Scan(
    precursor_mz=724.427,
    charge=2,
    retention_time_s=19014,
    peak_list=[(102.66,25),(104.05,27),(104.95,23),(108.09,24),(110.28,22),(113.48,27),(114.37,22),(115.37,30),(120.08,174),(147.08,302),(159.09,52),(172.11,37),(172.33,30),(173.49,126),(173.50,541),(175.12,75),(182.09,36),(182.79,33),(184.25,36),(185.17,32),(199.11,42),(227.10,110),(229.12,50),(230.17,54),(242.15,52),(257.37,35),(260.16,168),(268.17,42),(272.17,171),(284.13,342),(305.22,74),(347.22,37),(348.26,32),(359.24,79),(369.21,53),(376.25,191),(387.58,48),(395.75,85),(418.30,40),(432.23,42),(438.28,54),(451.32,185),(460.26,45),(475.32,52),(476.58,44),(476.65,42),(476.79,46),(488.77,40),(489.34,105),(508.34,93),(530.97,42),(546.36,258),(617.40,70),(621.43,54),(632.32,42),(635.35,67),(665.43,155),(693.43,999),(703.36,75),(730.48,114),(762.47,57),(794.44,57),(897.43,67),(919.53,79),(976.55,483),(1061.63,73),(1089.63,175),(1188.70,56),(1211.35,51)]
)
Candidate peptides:
1. (+304.21)-ALGFPEGLVIQ (moderate, 65%)
2. (+304.21)-ALGFPEGLVLQ (very low, 30%)
Fragment ions, assuming the first:
| m/z | ion |
|---|---|
| 120.08 | imm F |
| 147.08 | y1 |
| 199.11 | internal PE-CO |
| 227.10 | internal PE |
| 242.15 | y2-H2O |
| 260.16 | y2 |
| 284.13 | internal PEG |
| 305.22 | tag ion |
| 348.26 | a1 |
| 376.25 | b1 |
| 489.34 | b2 |
| 546.36 | b3 |
| 665.43 | a4 |
| 693.43 | b4 |
| 919.53 | b6 |
| 976.55 | b7 |
| 1089.63 | b8 |
| 1188.70 | b9 |

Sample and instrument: Sample source (organism): Mus musculus. The proteins were cleaved with trypsin. How were the spectra acquired? On Orbitrap Fusion, using HCD.